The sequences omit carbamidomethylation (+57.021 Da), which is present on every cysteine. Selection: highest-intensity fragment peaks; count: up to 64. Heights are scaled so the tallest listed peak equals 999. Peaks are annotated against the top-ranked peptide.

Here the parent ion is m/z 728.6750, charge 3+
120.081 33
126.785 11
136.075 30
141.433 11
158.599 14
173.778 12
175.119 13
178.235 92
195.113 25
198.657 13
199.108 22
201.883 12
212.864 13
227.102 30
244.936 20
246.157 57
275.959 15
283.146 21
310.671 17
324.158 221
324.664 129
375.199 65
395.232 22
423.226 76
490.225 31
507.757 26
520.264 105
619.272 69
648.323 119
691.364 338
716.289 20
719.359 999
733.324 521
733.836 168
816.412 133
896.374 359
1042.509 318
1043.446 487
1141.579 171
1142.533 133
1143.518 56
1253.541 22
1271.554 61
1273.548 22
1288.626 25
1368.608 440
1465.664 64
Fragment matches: 175.119 -> y1, 246.157 -> y2, 375.199 -> y3, 490.225 -> y4, 619.272 -> y5, 896.374 -> y7, 1043.446 -> y8, 1271.554 -> y10, 1368.608 -> y11, 1465.664 -> y12, 520.264 -> b4, 648.323 -> b5, 324.664 -> b5 2+, 719.359 -> b6, 816.412 -> b7, 1042.509 -> b9, 1141.579 -> b10, 716.289 -> y6-NH3, 1253.541 -> y10-H2O, 691.364 -> a6, 195.113 -> int PP, 199.108 -> int PE-CO, 227.102 -> int PE, 324.158 -> int PPE, 423.226 -> int PPEV, 120.081 -> F immonium, 136.075 -> Y immonium
Interpretation: RPEHQAPPEVFYNEDEAR
Probability correct: 99%
Modifications: none; Precursor error: -0.0 ppm; Explained intensity: 78%; Backbone bonds with an ion: 13 of 17; Neutral mass: 2183.003 Da

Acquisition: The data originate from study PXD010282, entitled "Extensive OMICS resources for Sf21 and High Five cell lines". Species listed for the study: Spodoptera frugiperda and Trichoplusia ni. The sample: strain: High Five; material: cells; extract: tryptic peptides, high pH reversed-phase prefractionated; method: MaxQuant Andromeda peak list, HCD FTMS. Peptides were produced with trypsin as the protease. These are deconvoluted peaks, so an ion of higher charge, the precursor included, can appear at its 1+ m/z.